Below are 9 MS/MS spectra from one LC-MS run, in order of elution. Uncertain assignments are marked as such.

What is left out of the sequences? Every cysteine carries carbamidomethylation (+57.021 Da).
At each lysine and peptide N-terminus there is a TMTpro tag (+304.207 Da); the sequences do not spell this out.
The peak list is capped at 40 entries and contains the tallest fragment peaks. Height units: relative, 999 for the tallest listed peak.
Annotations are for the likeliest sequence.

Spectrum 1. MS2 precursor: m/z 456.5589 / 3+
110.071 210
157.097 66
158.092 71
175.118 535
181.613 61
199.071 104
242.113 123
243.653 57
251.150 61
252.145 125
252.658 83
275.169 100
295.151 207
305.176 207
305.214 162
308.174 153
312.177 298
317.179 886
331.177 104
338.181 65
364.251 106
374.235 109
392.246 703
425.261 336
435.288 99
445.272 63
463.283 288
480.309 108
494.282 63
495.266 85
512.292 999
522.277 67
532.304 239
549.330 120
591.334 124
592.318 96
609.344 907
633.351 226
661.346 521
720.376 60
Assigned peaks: immonium H 110.071, y1-NH3 158.092, y1 175.118, internal LH 251.150, y2-NH3 295.151, y5++ 305.176, whole tag 305.214, y2 312.177, internal SLH 338.181, a1 364.251, b1 392.246, y3 425.261, a2 435.288, b2-H2O 445.272, b2 463.283, y4-H2O 494.282, y4-NH3 495.266, y4 512.292, b3-H3PO4 532.304, y5-H2O 591.334, y5-NH3 592.318, y5 609.344, b4-H3PO4 661.346, y6-H2O 720.376
Best match: SAS(ph)EPSLHR, 0.99

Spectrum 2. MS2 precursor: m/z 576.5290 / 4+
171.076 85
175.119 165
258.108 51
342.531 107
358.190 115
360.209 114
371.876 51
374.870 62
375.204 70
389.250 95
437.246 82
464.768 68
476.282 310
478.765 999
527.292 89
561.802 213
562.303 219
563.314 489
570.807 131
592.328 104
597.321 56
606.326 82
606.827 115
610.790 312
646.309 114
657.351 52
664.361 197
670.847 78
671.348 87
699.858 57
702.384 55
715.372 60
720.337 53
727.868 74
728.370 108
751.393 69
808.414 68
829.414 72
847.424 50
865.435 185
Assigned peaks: y1 175.119, internal AEG 258.108, b4++ 360.209, y3 389.250, b6++ 437.246, b2 476.282, b7-H3PO4++ 478.765, b8-H3PO4++ 527.292, b3 563.314, b9-H3PO4++ 570.807, b10-H3PO4++ 606.326, b10-H3PO4++ 13C 606.827, b9-H2O++ 610.790, b10-H2O++ 646.309, y6 664.361, b11-H3PO4++ 670.847, b11-H3PO4++ 13C 671.348, b4-NH3 702.384, b13-H3PO4++ 727.868, b13-H3PO4++ 13C 728.370, y7 751.393, y8 808.414, y9-H2O 847.424, y9 865.435
Best match: GNSRPGT(ph)PSAEGGSTSSTLR, 0.98

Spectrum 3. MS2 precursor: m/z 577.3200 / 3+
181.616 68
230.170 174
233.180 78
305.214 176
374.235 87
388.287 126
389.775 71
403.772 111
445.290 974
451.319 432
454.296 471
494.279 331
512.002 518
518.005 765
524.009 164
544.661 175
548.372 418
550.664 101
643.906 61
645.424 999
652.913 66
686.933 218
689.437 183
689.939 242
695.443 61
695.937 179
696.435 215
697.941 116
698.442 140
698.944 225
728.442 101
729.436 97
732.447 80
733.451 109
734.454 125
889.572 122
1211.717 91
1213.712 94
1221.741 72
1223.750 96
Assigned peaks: whole tag 305.214, y1 451.319, b6-H3PO4++ 494.279, prec-H3PO4+++ 544.661, y2 548.372, y3 645.424
Best match: S(ph)QVRTEPPK, 0.80 or SQVRT(ph)EPPK, 0.10
The peaks do not settle the modification site.

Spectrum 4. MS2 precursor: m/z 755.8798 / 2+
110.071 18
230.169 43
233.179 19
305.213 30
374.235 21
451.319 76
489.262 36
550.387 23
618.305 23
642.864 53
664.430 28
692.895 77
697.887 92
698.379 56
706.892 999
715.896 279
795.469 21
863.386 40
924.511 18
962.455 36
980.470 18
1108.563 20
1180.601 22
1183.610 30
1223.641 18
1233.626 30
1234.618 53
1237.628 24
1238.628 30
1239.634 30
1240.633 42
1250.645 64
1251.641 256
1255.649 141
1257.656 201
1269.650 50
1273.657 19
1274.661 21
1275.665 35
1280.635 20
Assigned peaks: whole tag 305.213, y1 451.319, b2-H3PO4 489.262, y2 550.387, b3-H3PO4 618.305, y3 664.430, prec-H3PO4++ 706.892, y4 795.469, b5-H3PO4 863.386, y5 924.511, b6-H3PO4 962.455
Best match: S(ph)DEMNVK, 0.99

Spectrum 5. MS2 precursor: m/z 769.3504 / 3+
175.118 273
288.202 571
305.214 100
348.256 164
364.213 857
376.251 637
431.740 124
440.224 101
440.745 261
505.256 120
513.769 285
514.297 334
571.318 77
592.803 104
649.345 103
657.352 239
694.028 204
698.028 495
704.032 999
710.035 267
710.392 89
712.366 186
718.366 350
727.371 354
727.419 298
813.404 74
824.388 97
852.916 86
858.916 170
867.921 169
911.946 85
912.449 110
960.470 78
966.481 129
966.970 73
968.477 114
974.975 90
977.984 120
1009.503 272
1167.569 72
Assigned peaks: y1 175.118, y2 288.202, whole tag 305.214, a1 348.256, y6++ 364.213, b1 376.251, internal GRPE 440.224, y9-NH3++ 505.256, y9++ 513.769, y4 514.297, y11++ 592.803, y12++ 649.345, b4-H3PO4 657.352, y6-NH3 710.392, y14-H3PO4++ 727.371, y6 727.419, y8-NH3 912.449, y9-NH3 1009.503, y11-NH3 1167.569
Best match: APS(ph)DSS(ph)LGTPSDGRPELR, 0.65 or APS(ph)DS(ph)SLGTPSDGRPELR, 0.30
The peaks do not settle the modification site.

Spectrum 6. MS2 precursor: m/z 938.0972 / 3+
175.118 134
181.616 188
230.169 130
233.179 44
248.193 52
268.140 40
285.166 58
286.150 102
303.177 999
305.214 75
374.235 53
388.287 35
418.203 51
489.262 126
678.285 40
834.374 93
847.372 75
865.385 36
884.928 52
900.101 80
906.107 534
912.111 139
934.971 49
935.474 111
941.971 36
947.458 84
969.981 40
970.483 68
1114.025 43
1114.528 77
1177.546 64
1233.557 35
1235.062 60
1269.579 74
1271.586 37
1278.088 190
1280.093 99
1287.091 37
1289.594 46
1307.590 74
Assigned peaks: y1 175.118, y2-H2O 285.166, y2-NH3 286.150, y2 303.177, whole tag 305.214, y3 418.203, b2-H3PO4 489.262, y5 678.285, y7 834.374, b5-H3PO4 847.372, y8 947.458, y10 1177.546
Best match: S(ph)DNEDKEETELGVMEDQR, 0.98

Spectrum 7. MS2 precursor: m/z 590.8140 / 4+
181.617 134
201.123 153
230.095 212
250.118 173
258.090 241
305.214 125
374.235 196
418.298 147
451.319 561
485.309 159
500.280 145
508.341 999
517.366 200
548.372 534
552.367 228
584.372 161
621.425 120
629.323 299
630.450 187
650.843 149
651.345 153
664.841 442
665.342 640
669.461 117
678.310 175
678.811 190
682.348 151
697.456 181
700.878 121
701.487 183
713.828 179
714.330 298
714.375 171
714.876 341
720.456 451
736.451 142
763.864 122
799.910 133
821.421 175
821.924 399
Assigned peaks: whole tag 305.214, y1 451.319, b7-H3PO4++ 500.280, y2 508.341, y3 621.425, b9-H3PO4++ 629.323, b10-H3PO4++ 664.841, b10-H3PO4++ 13C 665.342, b9++ 678.310, b9++ 13C 678.811, b10++ 713.828, b10++ 13C 714.330, b11-H3PO4++ 714.375, y4 736.451, b13-H3PO4++ 821.421
Best match: VTS(ph)RGPDEEAVVDLGK, 0.60 or VT(ph)SRGPDEEAVVDLGK, 0.40
The peaks do not settle the modification site.

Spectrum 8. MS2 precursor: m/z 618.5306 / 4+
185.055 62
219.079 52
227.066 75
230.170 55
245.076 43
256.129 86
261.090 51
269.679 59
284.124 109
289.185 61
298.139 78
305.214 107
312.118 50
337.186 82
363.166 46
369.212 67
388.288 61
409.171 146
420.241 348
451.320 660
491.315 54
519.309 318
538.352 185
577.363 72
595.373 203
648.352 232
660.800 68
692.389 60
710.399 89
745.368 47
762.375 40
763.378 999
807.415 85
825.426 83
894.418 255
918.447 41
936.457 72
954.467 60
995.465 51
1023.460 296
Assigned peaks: internal ED-H2O 227.066, internal ED 245.076, internal ME 261.090, y2++ 269.679, y3-H2O++ 289.185, whole tag 305.214, b1 420.241, y1 451.320, a2 491.315, b2 519.309, y2 538.352, y3-H2O 577.363, y3 595.373, b3 648.352, y4-H2O 692.389, y4 710.399, b4-H2O 745.368, b4 763.378, y5-H2O 807.415, y5 825.426, b5 894.418, y6-H2O 936.457, y6 954.467, a6 995.465, b6 1023.460
Best match: DVEDMELS(ph)DVEDDGSK, 0.99

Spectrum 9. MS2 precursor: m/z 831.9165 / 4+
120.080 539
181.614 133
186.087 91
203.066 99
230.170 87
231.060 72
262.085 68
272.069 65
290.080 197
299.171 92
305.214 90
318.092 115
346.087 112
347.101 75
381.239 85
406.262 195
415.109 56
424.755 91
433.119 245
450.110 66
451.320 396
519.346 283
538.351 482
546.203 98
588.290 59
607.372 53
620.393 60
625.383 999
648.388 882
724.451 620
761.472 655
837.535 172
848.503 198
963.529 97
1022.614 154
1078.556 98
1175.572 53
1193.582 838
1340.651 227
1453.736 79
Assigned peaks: immonium F 120.080, internal GQ 186.087, internal SD 203.066, internal DD 231.060, internal CT 262.085, internal EC-H2O 272.069, internal EC 290.080, internal LGQ 299.171, whole tag 305.214, internal SDD 318.092, internal DDD 346.087, internal GEC 347.101, b1 406.262, internal SDDD 433.119, internal CEC 450.110, y1 451.320, b2 519.346, y2 538.351, y3-H2O 607.372, a3 620.393, y3 625.383, b3 648.388, y4 724.451, b4 761.472, y5 837.535, b5 848.503, b6 963.529, y7 1022.614, b7 1078.556, b8-H2O 1175.572, b8 1193.582, b9 1340.651, b10 1453.736
Best match: TIELSDDDFLGECECTLGQIVSSK, 0.99

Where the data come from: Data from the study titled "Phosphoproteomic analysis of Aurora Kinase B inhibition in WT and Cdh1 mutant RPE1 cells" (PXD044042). Biological source: Homo sapiens. The study asks how inhibition of Aurora kinase B with barasertib changes protein phosphorylation in wild-type and Cdh1 mutant RPE1 cells. Conditions were multiplexed with TMT16 labelling, and phosphopeptides were enriched and analysed; both runs hold the pooled labelled mix. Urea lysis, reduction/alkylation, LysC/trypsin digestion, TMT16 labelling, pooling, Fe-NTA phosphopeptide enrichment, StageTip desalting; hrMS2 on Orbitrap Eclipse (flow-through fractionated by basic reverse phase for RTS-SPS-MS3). Sample conditions: strain: RPE1; material: cells; tmt mix: wild type and Cdh1 mutant, barasertib and untreated. The peptides come from proteins digested with trypsin. Fragment spectra were generated by HCD and measured on Orbitrap Eclipse.